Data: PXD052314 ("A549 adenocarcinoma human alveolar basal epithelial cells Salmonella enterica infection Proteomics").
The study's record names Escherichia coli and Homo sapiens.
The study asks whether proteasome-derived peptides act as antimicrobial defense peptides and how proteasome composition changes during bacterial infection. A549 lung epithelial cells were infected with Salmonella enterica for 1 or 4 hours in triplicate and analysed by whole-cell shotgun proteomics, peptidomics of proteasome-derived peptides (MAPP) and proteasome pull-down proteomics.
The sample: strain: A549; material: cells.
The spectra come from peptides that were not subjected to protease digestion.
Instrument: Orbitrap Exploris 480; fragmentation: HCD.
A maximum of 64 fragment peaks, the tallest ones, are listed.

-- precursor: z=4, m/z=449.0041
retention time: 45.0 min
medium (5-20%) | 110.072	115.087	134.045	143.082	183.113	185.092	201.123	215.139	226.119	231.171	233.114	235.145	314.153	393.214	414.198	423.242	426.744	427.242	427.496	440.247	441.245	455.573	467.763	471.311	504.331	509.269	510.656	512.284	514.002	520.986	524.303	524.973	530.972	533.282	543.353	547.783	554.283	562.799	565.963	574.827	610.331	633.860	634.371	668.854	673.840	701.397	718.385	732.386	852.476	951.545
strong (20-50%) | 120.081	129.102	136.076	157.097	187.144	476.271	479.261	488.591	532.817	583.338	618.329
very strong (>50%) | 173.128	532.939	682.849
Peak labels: 852.476 = y7+; 426.744 = y7++; 951.545 = y8+; 476.271 = y8++; 532.817 = y9++; 583.338 = y10++; 633.860 = y11++; 185.092 = b2+; 414.198 = b4+; 467.763 = y8-NH3++; 524.303 = y9-NH3++; 574.827 = y10-NH3++; 509.269 = b5-H2O+; 610.331 = b6-H2O+; 157.097 = a2+; 136.076 = immonium Y
Proposed peptide: SPQTLTTIVKRYSKNG
P(correct): 0.90
Runners-up: none
Calculated mass: 1791.9843 Da | Precursor error: +1.7 ppm | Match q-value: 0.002 | Measured neutral mass: 1791.987 Da | Residues the ladder does not order: S1-P2, Q3-T4, K10-G16